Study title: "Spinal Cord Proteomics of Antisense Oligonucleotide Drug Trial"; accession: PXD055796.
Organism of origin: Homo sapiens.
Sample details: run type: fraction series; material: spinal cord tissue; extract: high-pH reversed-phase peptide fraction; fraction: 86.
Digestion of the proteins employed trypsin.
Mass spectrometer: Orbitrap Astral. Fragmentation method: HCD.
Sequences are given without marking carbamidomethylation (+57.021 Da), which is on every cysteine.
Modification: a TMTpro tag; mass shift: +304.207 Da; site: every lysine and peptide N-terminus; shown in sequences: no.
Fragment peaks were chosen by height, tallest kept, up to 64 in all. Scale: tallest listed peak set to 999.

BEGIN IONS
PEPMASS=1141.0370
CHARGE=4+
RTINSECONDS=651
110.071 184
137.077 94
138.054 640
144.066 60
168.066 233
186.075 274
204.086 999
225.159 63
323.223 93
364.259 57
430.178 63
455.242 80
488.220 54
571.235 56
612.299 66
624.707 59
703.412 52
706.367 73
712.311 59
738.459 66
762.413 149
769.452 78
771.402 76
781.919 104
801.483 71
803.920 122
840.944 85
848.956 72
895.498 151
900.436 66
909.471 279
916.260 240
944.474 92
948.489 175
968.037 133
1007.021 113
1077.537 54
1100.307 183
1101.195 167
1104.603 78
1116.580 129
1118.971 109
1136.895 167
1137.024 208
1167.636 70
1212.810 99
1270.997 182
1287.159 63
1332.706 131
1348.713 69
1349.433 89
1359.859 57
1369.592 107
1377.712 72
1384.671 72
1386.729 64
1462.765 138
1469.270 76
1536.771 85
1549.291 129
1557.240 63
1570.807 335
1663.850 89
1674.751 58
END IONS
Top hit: GSQGQFPLTQN(+1622.58)VTVVEGGTAILTCR picked at isotope +1
Chance of being right: 90%
Modified residues: an N-glycan of composition HexNAc4Hex5 on N11 | Monoisotopic mass: 4559.1167 Da | Intensity explained: 41% | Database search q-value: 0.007 | From protein: Cell adhesion molecule 2 (CADM2, Q8N3J6) | Location: 21-45 | Stretches of unproven order: G1-Q5, P7-Q10, V12-V15, G17-R25
Ion assignments:
138.054  HexNAc fragment oxonium
144.066  HexNAc fragment oxonium
168.066  HexNAc-2H2O oxonium
186.075  HexNAc-H2O oxonium
204.086  HexNAc oxonium
762.413  b5
909.471  b6
948.489  y9
1077.537  y10
1348.713  b10
1462.765  b11
1469.270  Y0^2
1570.807  Y1^2